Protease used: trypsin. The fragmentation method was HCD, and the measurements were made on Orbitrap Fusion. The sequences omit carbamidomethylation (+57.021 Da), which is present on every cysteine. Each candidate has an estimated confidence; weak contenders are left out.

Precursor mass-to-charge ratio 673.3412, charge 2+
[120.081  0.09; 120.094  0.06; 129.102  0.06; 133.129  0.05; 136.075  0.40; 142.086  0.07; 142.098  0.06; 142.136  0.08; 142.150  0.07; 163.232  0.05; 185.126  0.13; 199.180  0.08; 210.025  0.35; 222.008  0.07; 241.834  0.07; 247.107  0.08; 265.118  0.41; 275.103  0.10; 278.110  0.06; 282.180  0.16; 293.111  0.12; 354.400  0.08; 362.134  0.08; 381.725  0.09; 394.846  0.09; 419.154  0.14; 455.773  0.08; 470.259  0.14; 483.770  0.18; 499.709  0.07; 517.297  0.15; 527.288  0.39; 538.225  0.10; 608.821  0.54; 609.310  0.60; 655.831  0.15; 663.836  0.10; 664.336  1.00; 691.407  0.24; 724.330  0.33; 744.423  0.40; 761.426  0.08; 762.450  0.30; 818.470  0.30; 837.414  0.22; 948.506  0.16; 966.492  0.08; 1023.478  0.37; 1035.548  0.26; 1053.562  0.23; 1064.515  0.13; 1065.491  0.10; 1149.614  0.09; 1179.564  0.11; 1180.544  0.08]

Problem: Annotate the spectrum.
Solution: 120.08: imm F | 136.08: imm Y | 185.13: y1+ | 265.12: a2+ | 275.10: b2-H2O+ | 282.18: y2+ | 293.11: b2+ | 362.13: b3-H2O+ | 381.73: y7++ | 419.15: b4-H2O+ | 483.77: y9++ | 527.29: y10++ | 608.82: y11++ | 664.34: precursor-H2O++ | 691.41: y6+ | 744.42: y7-H2O+ | 762.45: y7+ | 1035.55: y10-H2O+ | 1053.56: y10+

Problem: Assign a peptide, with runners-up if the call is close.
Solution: {"EYSGFAGVSR(+10)PR(+10)": "99%"}